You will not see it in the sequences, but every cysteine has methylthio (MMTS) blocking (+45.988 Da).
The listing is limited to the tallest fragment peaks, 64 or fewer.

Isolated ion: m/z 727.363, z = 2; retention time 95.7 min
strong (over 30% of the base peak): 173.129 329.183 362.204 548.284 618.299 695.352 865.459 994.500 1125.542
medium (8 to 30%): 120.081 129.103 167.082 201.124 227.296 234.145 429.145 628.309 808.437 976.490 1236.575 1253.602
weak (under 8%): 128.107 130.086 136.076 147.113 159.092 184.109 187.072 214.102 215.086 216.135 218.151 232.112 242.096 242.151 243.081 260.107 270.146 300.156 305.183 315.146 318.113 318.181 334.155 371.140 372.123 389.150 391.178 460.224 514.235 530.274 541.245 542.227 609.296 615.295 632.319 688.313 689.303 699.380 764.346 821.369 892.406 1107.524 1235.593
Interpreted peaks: 120.081 is imm. F, 129.103 is y1-H2O, 130.086 is y1-NH3, 147.113 is y1, 159.092 is imm. W, 173.129 is a2, 187.072 is internal-EG, 201.124 is b2, 216.135 is y2-H2O, 232.112 is internal-QM-CO, 234.145 is y2, 242.151 is internal-IQ, 260.107 is internal-QM, 300.156 is internal-EGL, 305.183 is y3, 315.146 is internal-WGA, 318.113 is internal-MEG, 318.181 is internal-GLF, 329.183 is b3, 334.155 is internal-FW, 362.204 is y4, 371.140 is internal-QME-H2O, 389.150 is internal-QME, 391.178 is internal-FWG, 460.224 is b4, 530.274 is y5-H2O, 548.284 is y5, 618.299 is y11-H2O++, 695.352 is y6, 808.437 is y7, 865.459 is y8, 976.490 is y9-H2O, 994.500 is y9, 1107.524 is y10-H2O, 1125.542 is y10, 1235.593 is y11-H2O, 1236.575 is y11-NH3, 1253.602 is y11
Peptide: SIQMEGLFWGASK (confidence 99%)
Modified residues: none; Monoisotopic mass: 1452.7071 Da; Matched intensity: 83%; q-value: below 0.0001

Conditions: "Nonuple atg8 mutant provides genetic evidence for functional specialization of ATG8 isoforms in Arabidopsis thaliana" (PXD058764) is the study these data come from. Sample from Arabidopsis thaliana. Sample conditions: strain: Col-0; material: seedlings, 7-day-old; extract: streptavidin pull-down of biotinylated proteins, on-bead trypsin digest. The protein sample was treated with trypsin for digestion. Setup: Orbitrap Exploris 480, HCD.